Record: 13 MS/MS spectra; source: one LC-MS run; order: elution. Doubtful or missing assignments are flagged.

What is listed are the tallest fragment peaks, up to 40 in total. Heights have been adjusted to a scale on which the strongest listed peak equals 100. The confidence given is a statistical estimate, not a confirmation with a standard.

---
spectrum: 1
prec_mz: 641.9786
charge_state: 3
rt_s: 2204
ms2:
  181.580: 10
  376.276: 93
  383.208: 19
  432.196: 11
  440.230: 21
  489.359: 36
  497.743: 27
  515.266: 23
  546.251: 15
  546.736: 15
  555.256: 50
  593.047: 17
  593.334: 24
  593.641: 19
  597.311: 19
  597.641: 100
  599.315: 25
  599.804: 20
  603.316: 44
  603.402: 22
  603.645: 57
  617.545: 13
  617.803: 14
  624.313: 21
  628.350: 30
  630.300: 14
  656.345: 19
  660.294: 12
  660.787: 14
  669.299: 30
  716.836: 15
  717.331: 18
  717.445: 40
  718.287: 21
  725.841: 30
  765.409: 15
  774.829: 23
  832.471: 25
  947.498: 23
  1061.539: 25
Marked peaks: 376.276 -> y1, 383.208 -> b5-98(2+), 432.196 -> b5(2+), 440.230 -> b6-98(2+), 489.359 -> y2, 497.743 -> b7-98(2+), 515.266 -> b3-98, 546.736 -> b7(2+), 555.256 -> b8-98(2+), 599.804 -> y8(2+), 603.402 -> y3, 628.350 -> b4-98, 656.345 -> y9(2+), 669.299 -> b10-98(2+), 717.445 -> y4, 718.287 -> b10(2+), 725.841 -> b11-98(2+), 765.409 -> b5-98, 774.829 -> b11(2+), 832.471 -> y5, 947.498 -> y6, 1061.539 -> y7
Best match: [TMT6plex]-ESS[Phospho]LHNDDNNIK[TMT6plex] [0.60]; or [TMT6plex]-ES[Phospho]SLHNDDNNIK[TMT6plex] [0.40]
Organism: Plasmodium falciparum

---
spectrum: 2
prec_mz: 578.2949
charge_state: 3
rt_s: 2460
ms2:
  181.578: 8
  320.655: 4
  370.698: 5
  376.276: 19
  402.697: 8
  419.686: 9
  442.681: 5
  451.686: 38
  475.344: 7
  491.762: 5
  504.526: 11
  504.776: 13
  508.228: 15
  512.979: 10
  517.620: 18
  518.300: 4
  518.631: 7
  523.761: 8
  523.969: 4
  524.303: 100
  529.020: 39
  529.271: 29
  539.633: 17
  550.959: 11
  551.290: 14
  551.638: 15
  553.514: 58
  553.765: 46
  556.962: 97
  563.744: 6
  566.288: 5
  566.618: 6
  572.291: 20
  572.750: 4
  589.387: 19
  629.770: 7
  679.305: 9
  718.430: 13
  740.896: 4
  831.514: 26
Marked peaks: 320.655 -> b3(2+), 376.276 -> y1, 402.697 -> b5-98(2+), 442.681 -> b5-18(2+), 451.686 -> b5(2+), 475.344 -> y2, 508.228 -> b6(2+), 523.761 -> b7-98(2+), 556.962 -> prec-64(3+), 563.744 -> b7-18(2+), 572.291 -> prec-18(3+), 572.750 -> b7(2+), 589.387 -> y3, 629.770 -> b8(2+), 679.305 -> b9(2+), 718.430 -> y4, 831.514 -> y5
Best match: [TMT6plex]-SRS[Phospho]M[Oxidation]DLENVK[TMT6plex] [0.50]; or [TMT6plex]-S[Phospho]RSM[Oxidation]DLENVK[TMT6plex] [0.45]
Organism: Plasmodium falciparum

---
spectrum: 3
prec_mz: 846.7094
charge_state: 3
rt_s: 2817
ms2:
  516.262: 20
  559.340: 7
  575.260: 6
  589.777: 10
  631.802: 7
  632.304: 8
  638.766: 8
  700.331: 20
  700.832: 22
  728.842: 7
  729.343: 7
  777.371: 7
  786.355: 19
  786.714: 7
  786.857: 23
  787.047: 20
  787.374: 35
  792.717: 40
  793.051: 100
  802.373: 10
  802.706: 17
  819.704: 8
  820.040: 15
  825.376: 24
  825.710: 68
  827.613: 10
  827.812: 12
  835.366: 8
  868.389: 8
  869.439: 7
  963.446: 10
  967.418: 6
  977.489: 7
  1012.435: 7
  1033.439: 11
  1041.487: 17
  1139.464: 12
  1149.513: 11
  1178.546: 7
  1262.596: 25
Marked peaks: 516.262 -> b3, 559.340 -> y3-98, 589.777 -> y8-98(2+), 638.766 -> y8(2+), 700.331 -> b11(2+), 700.832 -> b11(2+)+i, 728.842 -> b12(2+), 729.343 -> b12(2+)+i, 777.371 -> b5, 786.355 -> b13(2+), 786.857 -> b13(2+)+i, 825.376 -> prec-64(3+), 825.710 -> prec-64(3+)+i, 869.439 -> y5-98, 967.418 -> y5, 1041.487 -> y7-98, 1139.464 -> y7, 1149.513 -> b9, 1178.546 -> y8-98, 1262.596 -> b10
Best match: [TMT6plex]-GNDFNSGNNIHGDYM[Oxidation]NS[Phospho]K[TMT6plex] [0.90]
PTMs: a TMT 6/10/11-plex tag on the N-terminus, oxidation on M15, phosphorylation on S17 and a TMT 6/10/11-plex tag on K18
Chemical formula: C97[13C]8H159N28[15N]2O39PS
Calculated mass: 2537.1048 Da
Bonds covered: 7 of 17
Organism: Plasmodium falciparum
Order not fixed by the main ion series: G1-D3, F4-N5, S6-N9, Y14-K18

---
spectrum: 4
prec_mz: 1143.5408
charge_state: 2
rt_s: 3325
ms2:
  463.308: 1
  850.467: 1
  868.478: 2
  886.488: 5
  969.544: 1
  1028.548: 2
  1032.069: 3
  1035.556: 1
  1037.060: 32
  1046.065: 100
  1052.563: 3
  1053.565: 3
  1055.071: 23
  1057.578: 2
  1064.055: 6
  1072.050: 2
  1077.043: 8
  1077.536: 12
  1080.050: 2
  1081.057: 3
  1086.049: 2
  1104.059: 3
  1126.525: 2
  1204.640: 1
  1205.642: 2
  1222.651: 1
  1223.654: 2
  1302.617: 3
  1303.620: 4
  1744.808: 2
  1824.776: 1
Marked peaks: 463.308 -> y2, 868.478 -> y5-18, 886.488 -> y5, 969.544 -> b6, 1052.563 -> y7-98, 1053.565 -> y7-98+i, 1302.617 -> b9-98, 1303.620 -> b9-98+i
Best match: [TMT6plex]-NIQNNRS[Phospho]PS[Phospho]PYYSK[TMT6plex] [0.90]
PTMs: a TMT 6/10/11-plex tag on the N-terminus, phosphorylation on S7, phosphorylation on S9 and a TMT 6/10/11-plex tag on K14
Chemical formula: C88[13C]8H152N24[15N]2O34P2
Calculated mass: 2285.0649 Da
Bonds covered: 3 of 13
Organism: Plasmodium falciparum
Order not fixed by the main ion series: N1-R6, S7-S9, P10-Y12, S13-K14

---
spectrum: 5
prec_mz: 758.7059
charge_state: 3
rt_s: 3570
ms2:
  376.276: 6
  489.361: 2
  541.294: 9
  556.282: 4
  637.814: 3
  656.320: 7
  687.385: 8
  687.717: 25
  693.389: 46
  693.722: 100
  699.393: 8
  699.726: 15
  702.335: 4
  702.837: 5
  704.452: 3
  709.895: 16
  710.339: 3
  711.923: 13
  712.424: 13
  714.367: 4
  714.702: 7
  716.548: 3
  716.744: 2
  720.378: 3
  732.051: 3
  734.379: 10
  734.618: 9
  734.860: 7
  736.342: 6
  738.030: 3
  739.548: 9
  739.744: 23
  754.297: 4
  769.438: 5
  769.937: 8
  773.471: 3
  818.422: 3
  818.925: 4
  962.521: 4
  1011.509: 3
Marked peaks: 376.276 -> y1, 489.361 -> y2, 541.294 -> b3-98, 556.282 -> b5(2+), 637.814 -> b6(2+), 656.320 -> b4-98, 702.335 -> b7(2+), 702.837 -> b7(2+)+i, 704.452 -> y4, 711.923 -> y8-98(2+), 712.424 -> y8-98(2+)+i, 754.297 -> b4, 769.438 -> y9-98(2+), 769.937 -> y9-98(2+)+i, 773.471 -> y5-98, 818.422 -> y9(2+), 818.925 -> y9(2+)+i
Best match: [TMT6plex]-NNT[Phospho]DK[TMT6plex]YES[Phospho]NTLK[TMT6plex] [0.95]
PTMs: a TMT 6/10/11-plex tag on the N-terminus, phosphorylation on T3, a TMT 6/10/11-plex tag on K5, phosphorylation on S8 and a TMT 6/10/11-plex tag on K12
Chemical formula: C83[13C]12H157N20[15N]3O36P2
Calculated mass: 2273.0950 Da
Bonds covered: 8 of 11
Organism: Plasmodium falciparum
Order not fixed by the main ion series: N1-T3, N9-T10

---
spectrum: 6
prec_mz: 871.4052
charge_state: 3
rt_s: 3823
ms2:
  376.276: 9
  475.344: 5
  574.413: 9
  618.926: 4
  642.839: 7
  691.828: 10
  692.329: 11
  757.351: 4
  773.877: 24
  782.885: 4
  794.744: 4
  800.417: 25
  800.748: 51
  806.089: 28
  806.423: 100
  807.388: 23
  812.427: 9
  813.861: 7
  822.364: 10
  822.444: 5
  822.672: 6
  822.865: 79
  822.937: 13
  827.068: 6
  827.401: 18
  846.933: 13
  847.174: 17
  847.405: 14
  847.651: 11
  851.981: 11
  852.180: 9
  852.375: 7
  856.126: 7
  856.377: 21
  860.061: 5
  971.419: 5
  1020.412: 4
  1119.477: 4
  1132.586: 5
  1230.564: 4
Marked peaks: 376.276 -> y1, 475.344 -> y2, 574.413 -> y3, 642.839 -> b8-98(2+), 691.828 -> b8(2+), 692.329 -> b8(2+)+i, 757.351 -> b9(2+), 1132.586 -> y8-98, 1230.564 -> y8
Best match: [TMT6plex]-K[TMT6plex]GNS[Phospho]NNNDMNES[Phospho]DVVK[TMT6plex] [0.90]
PTMs: a TMT 6/10/11-plex tag on the N-terminus, a TMT 6/10/11-plex tag on K1, phosphorylation on S4, phosphorylation on S12 and a TMT 6/10/11-plex tag on K16
Chemical formula: C92[13C]12H175N26[15N]3O42P2S
Calculated mass: 2611.1959 Da
Bonds covered: 5 of 15
Organism: Plasmodium falciparum
Order not fixed by the main ion series: K1-D8, N10-D13

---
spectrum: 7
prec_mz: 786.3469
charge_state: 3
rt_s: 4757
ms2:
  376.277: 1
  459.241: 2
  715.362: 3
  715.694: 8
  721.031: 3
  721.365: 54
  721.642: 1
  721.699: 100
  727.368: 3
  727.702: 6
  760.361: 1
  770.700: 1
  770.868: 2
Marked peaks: 376.277 -> y1, 459.241 -> b2
Best match: [TMT6plex]-NDFFLHS[Phospho]S[Phospho]DEERDK[TMT6plex] [0.60]

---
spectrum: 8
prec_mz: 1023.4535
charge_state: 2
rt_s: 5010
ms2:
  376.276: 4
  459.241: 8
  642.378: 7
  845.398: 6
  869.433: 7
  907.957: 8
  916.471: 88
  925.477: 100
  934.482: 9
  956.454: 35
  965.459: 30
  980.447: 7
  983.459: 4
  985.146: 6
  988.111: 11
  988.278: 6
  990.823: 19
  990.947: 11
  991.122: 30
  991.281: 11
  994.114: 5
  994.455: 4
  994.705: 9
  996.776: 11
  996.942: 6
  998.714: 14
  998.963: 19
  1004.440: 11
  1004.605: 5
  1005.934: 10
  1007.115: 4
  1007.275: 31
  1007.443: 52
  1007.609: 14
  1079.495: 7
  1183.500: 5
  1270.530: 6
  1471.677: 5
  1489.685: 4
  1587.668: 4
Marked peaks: 376.276 -> y1, 459.241 -> b2, 845.398 -> y5, 869.433 -> b6-98, 1079.495 -> y7, 1183.500 -> b8-18, 1270.530 -> b9-98, 1489.685 -> y11-98, 1587.668 -> y11
Best match: [TMT6plex]-NDS[Phospho]NNLSFS[Phospho]SSQK[TMT6plex] [0.35]; or [TMT6plex]-NDS[Phospho]NNLSFSSS[Phospho]QK[TMT6plex] [0.35]; or [TMT6plex]-NDS[Phospho]NNLSFSS[Phospho]SQK[TMT6plex] [0.15]
Organism: Plasmodium falciparum

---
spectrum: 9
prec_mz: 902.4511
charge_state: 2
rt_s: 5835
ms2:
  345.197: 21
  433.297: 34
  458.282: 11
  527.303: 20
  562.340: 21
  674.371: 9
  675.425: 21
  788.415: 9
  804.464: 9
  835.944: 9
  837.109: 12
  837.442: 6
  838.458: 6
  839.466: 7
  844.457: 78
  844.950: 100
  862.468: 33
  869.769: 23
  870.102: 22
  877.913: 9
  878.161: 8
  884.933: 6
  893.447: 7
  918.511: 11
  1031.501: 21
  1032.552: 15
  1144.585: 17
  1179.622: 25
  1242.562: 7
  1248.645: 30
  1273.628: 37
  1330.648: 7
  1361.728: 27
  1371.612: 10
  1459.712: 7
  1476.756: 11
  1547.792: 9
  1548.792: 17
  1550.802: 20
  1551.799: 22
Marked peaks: 345.197 -> b1, 433.297 -> y2, 458.282 -> b2, 527.303 -> b3-98, 562.340 -> y3, 674.371 -> b4-98, 675.425 -> y4, 788.415 -> b5-98, 804.464 -> y5, 893.447 -> prec-18(2+), 918.511 -> y6, 1031.501 -> b7-98, 1032.552 -> y7, 1144.585 -> b8-98, 1179.622 -> y8, 1242.562 -> b8, 1248.645 -> y9-98, 1273.628 -> b9-98, 1330.648 -> b10-98, 1361.728 -> y10-98, 1371.612 -> b9, 1459.712 -> y10
Best match: [TMT6plex]-DLS[Phospho]FNNEIEGK[TMT6plex] [0.99]
PTMs: a TMT 6/10/11-plex tag on the N-terminus, phosphorylation on S3 and a TMT 6/10/11-plex tag on K11
Chemical formula: C70[13C]8H125N16[15N]2O28P
Calculated mass: 1802.8857 Da
Bonds covered: 9 of 10
Organism: Plasmodium falciparum
Order not fixed by the main ion series: G10-K11

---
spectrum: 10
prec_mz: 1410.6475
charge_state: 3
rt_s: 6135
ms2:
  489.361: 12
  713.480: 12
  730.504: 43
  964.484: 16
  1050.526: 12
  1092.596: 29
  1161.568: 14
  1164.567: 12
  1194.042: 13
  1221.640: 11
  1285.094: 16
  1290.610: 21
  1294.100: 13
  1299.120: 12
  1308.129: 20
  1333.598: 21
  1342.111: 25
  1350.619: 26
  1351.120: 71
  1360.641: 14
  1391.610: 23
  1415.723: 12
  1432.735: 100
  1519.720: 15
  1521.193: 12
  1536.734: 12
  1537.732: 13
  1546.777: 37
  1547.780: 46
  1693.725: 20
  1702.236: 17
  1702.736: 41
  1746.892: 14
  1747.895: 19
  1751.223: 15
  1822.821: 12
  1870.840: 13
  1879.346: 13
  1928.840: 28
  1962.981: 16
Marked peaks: 489.361 -> y2, 713.480 -> y4-17, 730.504 -> y4, 964.484 -> b6, 1092.596 -> y7, 1161.568 -> b8-18, 1221.640 -> y8, 1290.610 -> b9-18, 1350.619 -> b22-98(2+), 1351.120 -> b22-98(2+)+i, 1432.735 -> y10, 1536.734 -> b11, 1537.732 -> b11+i, 1546.777 -> y11, 1547.780 -> y11+i, 1746.892 -> y13, 1747.895 -> y13+i
Best match: [TMT6plex]-IFSEEENTEVES[Phospho]AENNHTNSLNPNESC[Carbamidomethyl]DQIIK[TMT6plex] [0.50]; or [TMT6plex]-IFSEEENTEVESAENNHT[Phospho]NSLNPNESC[Carbamidomethyl]DQIIK[TMT6plex] [0.20]; or [TMT6plex]-IFSEEENTEVESAENNHTNS[Phospho]LNPNESC[Carbamidomethyl]DQIIK[TMT6plex] [0.10]; or [TMT6plex]-IFSEEENT[Phospho]EVESAENNHTNSLNPNESC[Carbamidomethyl]DQIIK[TMT6plex] [0.05]
Organism: Plasmodium falciparum

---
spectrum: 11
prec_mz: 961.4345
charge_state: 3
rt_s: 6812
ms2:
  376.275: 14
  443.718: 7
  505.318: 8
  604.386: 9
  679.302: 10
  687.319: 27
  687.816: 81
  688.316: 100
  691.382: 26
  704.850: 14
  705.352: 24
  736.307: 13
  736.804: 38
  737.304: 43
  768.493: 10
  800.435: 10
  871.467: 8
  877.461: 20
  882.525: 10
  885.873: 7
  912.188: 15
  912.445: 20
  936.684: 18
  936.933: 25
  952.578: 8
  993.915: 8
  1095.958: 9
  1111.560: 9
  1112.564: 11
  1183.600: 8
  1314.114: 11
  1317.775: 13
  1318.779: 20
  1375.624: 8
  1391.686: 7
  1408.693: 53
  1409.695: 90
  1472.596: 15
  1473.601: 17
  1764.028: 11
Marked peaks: 376.275 -> y1, 505.318 -> y2, 691.382 -> y4, 704.850 -> y10(2+), 705.352 -> y10(2+)+i, 877.461 -> y5, 1111.560 -> y7, 1112.564 -> y7+i, 1408.693 -> y10, 1409.695 -> y10+i
Best match: [TMT6plex]-STS[Phospho]RNDEM[Oxidation]LDPEASFWGEEK[TMT6plex] [0.50]; or [TMT6plex]-ST[Phospho]SRNDEM[Oxidation]LDPEASFWGEEK[TMT6plex] [0.20]; or [TMT6plex]-S[Phospho]TSRNDEM[Oxidation]LDPEASFWGEEK[TMT6plex] [0.20]

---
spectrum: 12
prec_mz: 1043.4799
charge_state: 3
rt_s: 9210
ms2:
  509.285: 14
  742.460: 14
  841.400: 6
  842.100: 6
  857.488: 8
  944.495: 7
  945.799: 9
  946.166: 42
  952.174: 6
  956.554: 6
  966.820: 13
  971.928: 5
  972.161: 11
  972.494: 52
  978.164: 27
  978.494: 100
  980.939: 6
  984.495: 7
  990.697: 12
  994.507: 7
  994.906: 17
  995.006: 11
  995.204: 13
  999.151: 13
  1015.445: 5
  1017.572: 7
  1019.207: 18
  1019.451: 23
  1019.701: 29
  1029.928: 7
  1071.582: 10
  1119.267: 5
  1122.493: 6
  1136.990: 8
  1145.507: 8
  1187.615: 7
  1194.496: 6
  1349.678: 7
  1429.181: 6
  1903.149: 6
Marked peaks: 509.285 -> b5(2+), 742.460 -> y6, 841.400 -> b11-98(2+), 857.488 -> y7, 956.554 -> y8, 971.928 -> b12(2+), 1017.572 -> b5, 1071.582 -> y9, 1349.678 -> y11
Best match: [TMT6plex]-K[TMT6plex]EEGDS[Phospho]SNNS[Phospho]LYDDVDNILNIR [0.30]; or [TMT6plex]-K[TMT6plex]EEGDSS[Phospho]NNS[Phospho]LYDDVDNILNIR [0.30]; or [TMT6plex]-K[TMT6plex]EEGDS[Phospho]S[Phospho]NNSLYDDVDNILNIR [0.25]
Organism: Plasmodium falciparum

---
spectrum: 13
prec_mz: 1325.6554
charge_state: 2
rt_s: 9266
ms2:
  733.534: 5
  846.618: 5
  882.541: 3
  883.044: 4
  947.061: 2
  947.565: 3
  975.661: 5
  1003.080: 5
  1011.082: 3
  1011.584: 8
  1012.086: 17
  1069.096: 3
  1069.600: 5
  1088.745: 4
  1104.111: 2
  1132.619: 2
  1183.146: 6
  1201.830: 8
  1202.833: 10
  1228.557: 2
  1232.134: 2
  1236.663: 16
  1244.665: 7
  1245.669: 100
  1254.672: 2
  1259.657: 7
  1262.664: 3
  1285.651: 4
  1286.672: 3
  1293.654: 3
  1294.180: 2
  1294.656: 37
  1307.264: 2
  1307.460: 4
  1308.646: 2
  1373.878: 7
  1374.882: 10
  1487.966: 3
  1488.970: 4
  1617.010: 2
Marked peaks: 733.534 -> y2, 846.618 -> y3, 975.661 -> y4, 1011.082 -> y13(2+), 1088.745 -> y5, 1201.830 -> y6, 1202.833 -> y6+i, 1293.654 -> prec-64(2+), 1373.878 -> y8, 1374.882 -> y8+i
Best match: [Acetyl]-M[Oxidation]TGS[Phospho]DEEFEIGDILEIK[TMT6plex]K[TMT6plex] [0.65]; or [Acetyl]-M[Oxidation]T[Phospho]GSDEEFEIGDILEIK[TMT6plex]K[TMT6plex] [0.25]
Organism: Plasmodium falciparum

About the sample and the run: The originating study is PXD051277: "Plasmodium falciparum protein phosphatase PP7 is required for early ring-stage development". The sample originates from Plasmodium falciparum 3D7. Proteins were cut into peptides with trypsin. The measurements used Orbitrap Eclipse as the mass spectrometer and CID for fragmentation.